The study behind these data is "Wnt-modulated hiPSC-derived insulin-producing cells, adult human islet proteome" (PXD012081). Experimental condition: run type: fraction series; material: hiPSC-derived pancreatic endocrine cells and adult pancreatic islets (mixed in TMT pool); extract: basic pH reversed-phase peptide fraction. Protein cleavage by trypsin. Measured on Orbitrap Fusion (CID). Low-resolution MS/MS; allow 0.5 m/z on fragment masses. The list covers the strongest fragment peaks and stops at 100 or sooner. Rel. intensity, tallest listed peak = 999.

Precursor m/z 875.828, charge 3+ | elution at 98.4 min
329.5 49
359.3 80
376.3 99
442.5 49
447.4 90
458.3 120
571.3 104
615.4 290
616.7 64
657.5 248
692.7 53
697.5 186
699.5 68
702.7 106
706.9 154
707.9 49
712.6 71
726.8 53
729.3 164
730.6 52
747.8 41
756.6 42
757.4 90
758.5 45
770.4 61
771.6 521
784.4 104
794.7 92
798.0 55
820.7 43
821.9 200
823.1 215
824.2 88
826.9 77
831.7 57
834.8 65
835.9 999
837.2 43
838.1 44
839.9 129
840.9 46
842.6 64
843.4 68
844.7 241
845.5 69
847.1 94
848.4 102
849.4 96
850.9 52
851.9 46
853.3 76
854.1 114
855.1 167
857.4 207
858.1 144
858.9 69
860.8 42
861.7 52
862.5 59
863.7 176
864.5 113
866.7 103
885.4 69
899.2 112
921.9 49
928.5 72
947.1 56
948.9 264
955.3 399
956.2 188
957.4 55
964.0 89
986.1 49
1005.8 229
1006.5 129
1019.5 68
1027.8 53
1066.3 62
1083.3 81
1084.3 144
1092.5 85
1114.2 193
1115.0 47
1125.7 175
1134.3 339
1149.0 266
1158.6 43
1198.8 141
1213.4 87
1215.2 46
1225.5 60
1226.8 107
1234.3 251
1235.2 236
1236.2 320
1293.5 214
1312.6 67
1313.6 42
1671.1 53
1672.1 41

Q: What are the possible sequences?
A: [TMT6plex]-VLEQAEGK[TMT6plex]VEEPENPAAK[TMT6plex] (secure)

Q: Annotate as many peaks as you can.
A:
376.3,y1
447.4,y2
615.4,y4
729.3,y5
955.3,y7
1084.3,y8
1213.4,y9
1312.6,y10
863.7,y12²⁺
964.0,y14²⁺
1092.5,y16²⁺
1149.0,y17²⁺
571.3,b3
770.4,b5
899.2,b6
657.5,b8²⁺
706.9,b9²⁺
771.6,b10²⁺
948.9,b13²⁺
1005.8,b14²⁺
1125.7,b17²⁺
1066.3,y8-H2O
855.1,y12-H2O²⁺
835.9,b11²⁺ or y11²⁺
956.2,y7 iso1

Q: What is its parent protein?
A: Chromodomain-helicase-DNA-binding protein 7 (CHD7, Q9P2D1), residues 2167 to 2184.

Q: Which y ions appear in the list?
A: y1, y2, y4, y5, y7, y8, y9, y10, y12, y14, y16 and y17.